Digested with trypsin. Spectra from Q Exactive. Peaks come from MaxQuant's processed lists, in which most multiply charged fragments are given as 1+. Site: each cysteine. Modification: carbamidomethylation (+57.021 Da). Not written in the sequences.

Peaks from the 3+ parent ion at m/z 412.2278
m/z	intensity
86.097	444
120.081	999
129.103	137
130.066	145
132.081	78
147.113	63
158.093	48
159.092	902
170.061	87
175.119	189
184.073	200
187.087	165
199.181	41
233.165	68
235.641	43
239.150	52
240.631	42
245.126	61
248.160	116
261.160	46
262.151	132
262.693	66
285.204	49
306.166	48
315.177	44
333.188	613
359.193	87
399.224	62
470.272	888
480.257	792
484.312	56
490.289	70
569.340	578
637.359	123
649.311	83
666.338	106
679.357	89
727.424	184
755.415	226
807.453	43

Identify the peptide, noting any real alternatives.
1) VRVDVWFASR, 99%

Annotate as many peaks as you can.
{"175.119": "y1+", "262.151": "y2+", "333.188": "y3+", "480.257": "y4+", "240.631": "y4++", "666.338": "y5+", "470.272": "b4+", "235.641": "b4++", "569.340": "b5+", "755.415": "b6+", "158.093": "y1-NH3+", "245.126": "y2-NH3+", "315.177": "y3-H2O+", "649.311": "y5-NH3+", "239.150": "b2-NH3+", "120.081": "b2-NH3++", "727.424": "a6+", "159.092": "Imm-W"}

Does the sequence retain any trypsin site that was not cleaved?
The peptide has 1, after R2.

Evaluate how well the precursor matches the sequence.
Using the theoretical m/z of 412.2279, one obtains an error of -0.2 ppm.

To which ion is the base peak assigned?
Peak m/z 120.081 -> b2-NH3++: the first 2 residues (VR), charge 2+ after loss of ammonia.